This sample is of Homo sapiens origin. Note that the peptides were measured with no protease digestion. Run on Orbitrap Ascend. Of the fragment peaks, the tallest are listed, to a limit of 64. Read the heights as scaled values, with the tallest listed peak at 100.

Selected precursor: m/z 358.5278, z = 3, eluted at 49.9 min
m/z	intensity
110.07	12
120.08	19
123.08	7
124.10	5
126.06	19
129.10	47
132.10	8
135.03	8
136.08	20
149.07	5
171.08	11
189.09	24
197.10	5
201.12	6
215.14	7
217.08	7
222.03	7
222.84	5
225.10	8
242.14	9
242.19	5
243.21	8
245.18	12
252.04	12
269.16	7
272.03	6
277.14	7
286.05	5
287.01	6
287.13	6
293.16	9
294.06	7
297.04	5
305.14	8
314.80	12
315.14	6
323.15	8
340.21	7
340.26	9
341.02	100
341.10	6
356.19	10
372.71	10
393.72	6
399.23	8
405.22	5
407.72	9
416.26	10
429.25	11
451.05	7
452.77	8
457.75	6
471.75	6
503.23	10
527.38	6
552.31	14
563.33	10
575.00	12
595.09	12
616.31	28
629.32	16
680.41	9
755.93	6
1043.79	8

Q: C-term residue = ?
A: L/I (leucine or isoleucine).

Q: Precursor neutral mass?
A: Using (m/z − 1.00728) × 3, the mass is 1072.562 Da.

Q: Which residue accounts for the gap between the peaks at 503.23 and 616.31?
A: Between the peaks lies a gap of 113.08, matching leucine or isoleucine (L/I), for which the residue mass is 113.08.

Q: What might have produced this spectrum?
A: SELKIM(ox)SHL (prob. 99%)

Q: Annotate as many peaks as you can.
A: 132.10 y1; 269.16 y2; 356.19 y3; 503.23 y4; 616.31 y5; 372.71 y6++; 429.25 y7++; 217.08 b2; 552.31 y5-CH4SO; 680.41 y6-CH4SO; 189.09 a2; 110.07 imm(H)

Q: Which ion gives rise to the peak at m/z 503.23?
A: The annotation at m/z 503.23 is y4, which stands for the last 4 residues (MSHL), charge 1+.

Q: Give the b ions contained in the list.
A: b2.